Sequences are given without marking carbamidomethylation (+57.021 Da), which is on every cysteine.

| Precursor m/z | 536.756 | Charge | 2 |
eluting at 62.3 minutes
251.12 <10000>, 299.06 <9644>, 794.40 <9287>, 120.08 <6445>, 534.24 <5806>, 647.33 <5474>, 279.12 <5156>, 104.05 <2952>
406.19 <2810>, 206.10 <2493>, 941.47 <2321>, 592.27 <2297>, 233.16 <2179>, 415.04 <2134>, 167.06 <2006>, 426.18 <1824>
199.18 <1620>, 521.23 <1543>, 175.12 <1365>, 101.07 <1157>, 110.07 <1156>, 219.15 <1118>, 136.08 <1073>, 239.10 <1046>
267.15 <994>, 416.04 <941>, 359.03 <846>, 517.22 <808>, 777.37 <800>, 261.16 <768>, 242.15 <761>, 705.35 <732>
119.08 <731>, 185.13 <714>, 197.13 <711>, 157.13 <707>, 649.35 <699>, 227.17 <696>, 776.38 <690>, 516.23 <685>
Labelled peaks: 175.12 y1 +R | 406.19 y3 +AC | 534.24 y4 +Q | 647.33 y5 +I | 794.40 y6 +F | 941.47 y7 +F | 279.12 b2 +MF | 426.18 b3 +F | 517.22 y4-NH3 | 777.37 y6-NH3 | 251.12 a2 | 233.16 int(FI-CO) | 242.15 int(IQ) | 261.16 int(FI) | 101.07 imm(Q) | 104.05 imm(M) | 120.08 imm(F)
Best match: MFFIQACR
Posterior probability: 99%
Modified residues: only the fixed ones
Intensity explained: 63%
Source protein: Caspase-2 (CASP2, P42575)
Residues: 314-321
Organism: Homo sapiens
Observed mass: 1071.497 Da
Residues whose order the peaks leave open: A6-C7

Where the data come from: Species: Homo sapiens. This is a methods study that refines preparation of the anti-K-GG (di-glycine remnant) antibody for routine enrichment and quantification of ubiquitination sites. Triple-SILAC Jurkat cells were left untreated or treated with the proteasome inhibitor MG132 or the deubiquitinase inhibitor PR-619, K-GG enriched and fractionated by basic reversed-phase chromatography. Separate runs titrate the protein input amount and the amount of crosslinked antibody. Recorded for this sample: strain: Jurkat; extract: K-GG peptide immunoprecipitation; method: SILAC triple labelling (light/medium/heavy), basic reversed-phase fractionation; fraction: basic reversed-phase fraction 7. Digestion enzyme: trypsin. Fragmentation used: HCD.